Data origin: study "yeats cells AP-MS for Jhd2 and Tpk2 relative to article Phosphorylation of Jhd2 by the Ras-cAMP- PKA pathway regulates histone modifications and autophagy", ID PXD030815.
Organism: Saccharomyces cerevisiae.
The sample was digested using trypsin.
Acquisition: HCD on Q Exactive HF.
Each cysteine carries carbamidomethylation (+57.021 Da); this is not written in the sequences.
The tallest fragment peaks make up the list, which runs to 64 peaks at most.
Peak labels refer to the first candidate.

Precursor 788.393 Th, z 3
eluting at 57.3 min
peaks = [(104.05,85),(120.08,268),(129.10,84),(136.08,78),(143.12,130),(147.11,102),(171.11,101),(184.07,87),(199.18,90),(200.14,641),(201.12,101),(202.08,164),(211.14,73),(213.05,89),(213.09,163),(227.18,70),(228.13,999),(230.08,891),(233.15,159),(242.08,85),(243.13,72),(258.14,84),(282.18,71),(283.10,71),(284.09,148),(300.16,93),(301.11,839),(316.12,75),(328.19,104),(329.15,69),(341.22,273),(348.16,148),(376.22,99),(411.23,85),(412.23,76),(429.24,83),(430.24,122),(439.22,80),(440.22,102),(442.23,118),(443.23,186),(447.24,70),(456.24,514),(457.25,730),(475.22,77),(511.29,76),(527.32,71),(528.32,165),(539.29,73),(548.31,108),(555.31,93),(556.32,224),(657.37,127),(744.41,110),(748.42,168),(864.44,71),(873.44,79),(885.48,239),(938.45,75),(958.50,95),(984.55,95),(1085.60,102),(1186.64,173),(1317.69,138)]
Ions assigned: {"y1": 147.11, "y3": 376.22, "y5": 548.31, "y7": 748.42, "y8": 885.48, "y9": 984.55, "y10": 1085.60, "y11": 1186.64, "y12": 1317.69, "y16 2+": 873.44, "y18 2+": 958.50, "b2": 230.08, "b3": 301.11, "y1-H2O": 129.10, "y2-NH3": 258.14, "y16-H2O 2+": 864.44, "b2-NH3": 213.05, "b3-H2O": 283.10, "b3-NH3": 284.09, "a2": 202.08, "int. GIE": 300.16, "immonium M": 104.05, "immonium F": 120.08}
Candidates:
#1 NDAFGIEEGLMTTVHSLTATQK, very strong, 99%
Molecular formula: C101H163N27O36S | Monoisotopic mass: 2362.1475 Da | Intensity explained: 38% | Source protein: Glyceraldehyde-3-phosphate dehydrogenase 3 (TDH3, P00359) | Location: 163-184 | Cleavage: one end was not made by the enzyme | Residues whose order the peaks leave open: N1-D2, G5-I6, E7-L10, S16-L17, T18-A19, T20-Q21